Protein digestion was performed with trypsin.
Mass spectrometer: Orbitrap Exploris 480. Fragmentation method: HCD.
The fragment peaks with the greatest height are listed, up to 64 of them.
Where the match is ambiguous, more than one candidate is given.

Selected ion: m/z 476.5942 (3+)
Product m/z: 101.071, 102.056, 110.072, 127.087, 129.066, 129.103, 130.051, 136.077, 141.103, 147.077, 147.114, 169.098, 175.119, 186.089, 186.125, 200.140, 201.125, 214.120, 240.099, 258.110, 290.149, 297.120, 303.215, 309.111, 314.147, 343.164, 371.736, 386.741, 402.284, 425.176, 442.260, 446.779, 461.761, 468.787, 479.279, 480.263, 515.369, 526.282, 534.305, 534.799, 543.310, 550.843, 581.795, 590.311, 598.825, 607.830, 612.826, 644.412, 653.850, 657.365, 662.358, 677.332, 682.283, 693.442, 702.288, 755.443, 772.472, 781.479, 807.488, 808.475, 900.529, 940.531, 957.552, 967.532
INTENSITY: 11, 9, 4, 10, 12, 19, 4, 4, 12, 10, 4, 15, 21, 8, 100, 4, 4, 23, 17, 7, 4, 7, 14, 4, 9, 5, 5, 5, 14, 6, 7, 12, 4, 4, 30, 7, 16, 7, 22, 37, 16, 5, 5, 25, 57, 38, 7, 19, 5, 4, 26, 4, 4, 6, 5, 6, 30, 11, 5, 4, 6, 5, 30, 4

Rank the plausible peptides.
NVEQGQQELVKR (near certain)

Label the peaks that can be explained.
175.119 (y1), 303.215 (y2), 402.284 (y3), 515.369 (y4), 644.412 (y5), 772.472 (y6), 386.741 (y6^2), 900.529 (y7), 957.552 (y8), 479.279 (y8^2), 543.310 (y9^2), 607.830 (y10^2), 657.365 (y11^2), 214.120 (b2), 343.164 (b3), 755.443 (y6-NH3), 442.260 (y7-NH3^2), 940.531 (y8-NH3), 534.305 (y9-H2O^2), 534.799 (y9-NH3^2), 598.825 (y10-H2O^2), 186.125 (a2), 186.089 (internal QG), 240.099 (internal EQ-H2O), 258.110 (internal EQ), 314.147 (internal QGQ), 101.071 (imm. Q), 102.056 (imm. E)

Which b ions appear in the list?
b2 and b3.

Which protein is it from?
Chromosome partition protein Smc (SAMN02745219_02459, A0A1M6IZG0, Desulfofundulus thermosubterraneus), residues 57 to 68.

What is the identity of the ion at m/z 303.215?
m/z 303.215 corresponds to y2, i.e. the last 2 residues (KR), charge 1+.

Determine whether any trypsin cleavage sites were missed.
1 skipped, after K11.